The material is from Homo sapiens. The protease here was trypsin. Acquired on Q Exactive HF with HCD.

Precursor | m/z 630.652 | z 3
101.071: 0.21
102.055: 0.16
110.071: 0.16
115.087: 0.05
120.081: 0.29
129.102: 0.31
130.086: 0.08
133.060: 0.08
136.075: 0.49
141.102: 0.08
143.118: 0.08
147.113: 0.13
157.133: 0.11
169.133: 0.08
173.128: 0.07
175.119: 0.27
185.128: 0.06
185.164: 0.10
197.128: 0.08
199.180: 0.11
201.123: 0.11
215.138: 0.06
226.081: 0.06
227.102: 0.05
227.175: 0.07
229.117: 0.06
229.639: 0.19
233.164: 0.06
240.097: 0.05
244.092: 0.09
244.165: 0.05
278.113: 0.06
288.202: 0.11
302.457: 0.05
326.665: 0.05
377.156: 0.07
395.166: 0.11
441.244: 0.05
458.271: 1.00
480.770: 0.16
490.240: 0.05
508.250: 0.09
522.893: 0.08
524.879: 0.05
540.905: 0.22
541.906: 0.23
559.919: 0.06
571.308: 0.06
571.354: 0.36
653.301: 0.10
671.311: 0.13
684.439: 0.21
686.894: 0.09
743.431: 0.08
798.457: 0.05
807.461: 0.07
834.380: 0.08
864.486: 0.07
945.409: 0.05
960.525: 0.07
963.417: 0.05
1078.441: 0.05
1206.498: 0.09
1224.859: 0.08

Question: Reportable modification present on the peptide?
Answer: Yes, the peptide is modified: deamidation on Q7.

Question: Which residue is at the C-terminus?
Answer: Arginine (R)

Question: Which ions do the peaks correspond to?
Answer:
y1 +R: 175.119
y4 +PVS: 458.271
y4 2+: 229.639
y5 +L: 571.354
y6 +L: 684.439
b3 +EQH: 395.166
b4 +L: 508.250
b5 +Y: 671.311
b6 +Y: 834.380
b7 +Q(deam): 963.417
b8 +D: 1078.441
b9 +Q: 1206.498
y4-NH3: 441.244
b2-H2O: 240.097
b3-H2O: 377.156
b4-H2O: 490.240
b5-H2O: 653.301
b7-H2O: 945.409
a1: 102.055
internal-PV-CO: 169.133
internal-PV: 197.128
internal-LL-CO: 199.180
internal-LL: 227.175
internal-DQ: 244.092
imm Q: 101.071
imm H: 110.071
imm Y: 136.075

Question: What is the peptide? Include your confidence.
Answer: {"EQHLYYQ(deam)DQLLPVSR": "secure"}

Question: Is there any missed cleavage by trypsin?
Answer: None present.

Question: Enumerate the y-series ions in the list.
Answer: y1, y4, y5 and y6.

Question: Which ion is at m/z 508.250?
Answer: The signal at m/z 508.250 corresponds to b4, namely the first 4 residues (EQHL), charge 1+.